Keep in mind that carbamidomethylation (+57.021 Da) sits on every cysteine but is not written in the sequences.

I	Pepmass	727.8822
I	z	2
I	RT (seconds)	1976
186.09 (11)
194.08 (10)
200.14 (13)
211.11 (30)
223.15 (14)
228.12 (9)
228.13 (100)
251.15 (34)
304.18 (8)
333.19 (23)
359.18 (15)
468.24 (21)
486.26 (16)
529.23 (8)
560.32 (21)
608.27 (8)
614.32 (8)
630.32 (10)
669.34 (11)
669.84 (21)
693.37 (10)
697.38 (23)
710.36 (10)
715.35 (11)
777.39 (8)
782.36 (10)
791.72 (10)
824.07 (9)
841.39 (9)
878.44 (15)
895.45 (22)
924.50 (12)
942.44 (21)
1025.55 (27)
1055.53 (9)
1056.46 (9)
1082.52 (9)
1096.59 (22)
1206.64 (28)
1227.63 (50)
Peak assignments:
| m/z | ion |
|---|---|
| 333.19 | y2 |
| 560.32 | y4 |
| 697.38 | y5 |
| 924.50 | y7 |
| 1025.55 | y8 |
| 1096.59 | y9 |
| 1227.63 | y10 |
| 614.32 | y10 2+ |
| 228.13 | b2 |
| 359.18 | b3 |
| 895.45 | b8 |
| 669.34 | y11-H2O 2+ |
| 669.84 | y11-NH3 2+ |
| 211.11 | b2-NH3 |
| 200.14 | a2 |
Peptide matches:
  VQMATQVHNIWK, very high
Modifications: none
Calculated mass: 1453.7500 Da
Cleavages seen: 7 of 11
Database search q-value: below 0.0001
Protein: Autophagy-related protein 6 (CTHT_0054680, G0SBT1)
Protein's organism: Chaetomium thermophilum
Residues the ladder does not order: V1-Q2, Q6-V7, N9-I10, W11-K12

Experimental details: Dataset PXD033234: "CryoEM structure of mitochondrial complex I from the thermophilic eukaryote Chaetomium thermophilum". Source species: Thermochaetoides thermophila. Enzymatic digestion was performed using trypsin. Spectra from Orbitrap Fusion Lumos, fragmentation method HCD.